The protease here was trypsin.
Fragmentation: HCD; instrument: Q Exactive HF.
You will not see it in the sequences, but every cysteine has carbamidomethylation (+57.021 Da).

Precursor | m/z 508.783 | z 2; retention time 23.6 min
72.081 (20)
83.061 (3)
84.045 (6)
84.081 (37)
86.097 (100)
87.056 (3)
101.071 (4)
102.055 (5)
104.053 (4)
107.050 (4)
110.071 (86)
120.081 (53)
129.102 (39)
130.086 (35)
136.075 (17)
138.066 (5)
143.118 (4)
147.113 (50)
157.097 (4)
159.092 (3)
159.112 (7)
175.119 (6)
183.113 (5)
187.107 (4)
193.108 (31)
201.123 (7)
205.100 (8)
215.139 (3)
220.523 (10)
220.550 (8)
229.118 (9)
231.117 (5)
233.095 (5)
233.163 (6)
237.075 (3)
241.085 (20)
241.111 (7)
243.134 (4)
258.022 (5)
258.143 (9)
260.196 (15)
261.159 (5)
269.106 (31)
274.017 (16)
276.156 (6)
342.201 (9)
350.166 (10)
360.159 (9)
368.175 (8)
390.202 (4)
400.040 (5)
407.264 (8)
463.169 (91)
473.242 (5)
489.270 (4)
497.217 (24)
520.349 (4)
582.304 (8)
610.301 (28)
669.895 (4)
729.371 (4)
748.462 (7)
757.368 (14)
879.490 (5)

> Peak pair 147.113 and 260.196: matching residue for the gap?
A residue mass of 113.084, that of leucine or isoleucine (L/I), matches the observed gap of 113.083.

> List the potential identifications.
- HMVEIFIK (0.99)

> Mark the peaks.
mz,ion
72.081,imm. V
84.045,imm. E-H2O
84.081,imm. K-NH3
86.097,imm. L/I
102.055,imm. E
104.053,imm. M
110.071,imm. H
120.081,imm. F
129.102,y1-H2O
130.086,y1-NH3
147.113,y1
201.123,int VE-CO
215.139,int EI-CO
229.118,int VE
231.117,int MV
233.163,int IF-CO
241.111,a2
243.134,int EI
260.196,y2
261.159,int IF
269.106,b2
342.201,int VEI
350.166,b3-H2O
360.159,int MVE
368.175,b3
390.202,int EIF
407.264,y3
473.242,int MVEI
489.270,int VEIF
497.217,b4
520.349,y4
582.304,a5
610.301,b5
729.371,a6
748.462,y6
757.368,b6

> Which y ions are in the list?
y1, y2, y3, y4 and y6.

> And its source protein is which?
Merozoite surface protein 7 (Q000Q4), residues 291 to 298 (not unique: other genes encoding it, 1).

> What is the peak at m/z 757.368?
The ion at m/z 757.368 is b6, corresponding to the first 6 residues (HMVEIF), charge 1+.